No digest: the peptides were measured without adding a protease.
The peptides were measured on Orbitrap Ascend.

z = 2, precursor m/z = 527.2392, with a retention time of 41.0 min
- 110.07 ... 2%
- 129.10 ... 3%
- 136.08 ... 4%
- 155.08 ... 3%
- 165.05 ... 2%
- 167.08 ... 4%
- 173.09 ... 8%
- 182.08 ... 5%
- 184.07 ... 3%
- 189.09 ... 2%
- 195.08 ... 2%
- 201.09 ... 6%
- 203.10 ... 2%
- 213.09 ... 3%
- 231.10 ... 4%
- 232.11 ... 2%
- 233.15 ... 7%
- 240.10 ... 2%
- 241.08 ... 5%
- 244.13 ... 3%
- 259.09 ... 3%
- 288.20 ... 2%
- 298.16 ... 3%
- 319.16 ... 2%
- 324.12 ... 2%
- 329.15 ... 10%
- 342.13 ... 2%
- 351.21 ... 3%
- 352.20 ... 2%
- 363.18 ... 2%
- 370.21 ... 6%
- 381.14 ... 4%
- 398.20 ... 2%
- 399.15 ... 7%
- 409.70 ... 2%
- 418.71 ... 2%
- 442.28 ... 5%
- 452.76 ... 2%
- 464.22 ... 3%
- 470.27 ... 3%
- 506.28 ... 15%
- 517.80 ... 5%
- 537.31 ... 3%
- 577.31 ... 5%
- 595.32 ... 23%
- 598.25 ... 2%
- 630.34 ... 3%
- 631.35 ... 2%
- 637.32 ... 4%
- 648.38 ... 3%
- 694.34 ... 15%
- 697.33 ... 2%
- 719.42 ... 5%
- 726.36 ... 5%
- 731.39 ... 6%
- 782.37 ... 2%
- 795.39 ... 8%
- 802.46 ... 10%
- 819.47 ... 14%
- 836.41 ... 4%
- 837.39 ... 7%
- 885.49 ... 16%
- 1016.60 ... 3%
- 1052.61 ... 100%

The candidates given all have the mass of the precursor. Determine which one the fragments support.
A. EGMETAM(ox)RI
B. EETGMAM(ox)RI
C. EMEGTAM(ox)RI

Best fit: B
Compare the matched b and y ions: 2 for A, 8 for B and 2 for C.

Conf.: 98%
Peak assignments:
231.10	a2
241.08	b2-H2O
259.09	b2
288.20	y2
319.16	y5++
342.13	b3-H2O
398.20	y7++
399.15	b4-H2O
442.28	y4-CH4SO
506.28	y4
630.34	y6-CH4SO
637.32	y5
694.34	y6
731.39	y7-CH4SO
795.39	y7
Apparently also in the isolation window: AEQMPQHTL, charge 2, m/z 527.75; its peaks: b2 201.09, y2 233.15, b3 329.15, y3 370.21, y5 595.32, y6 726.36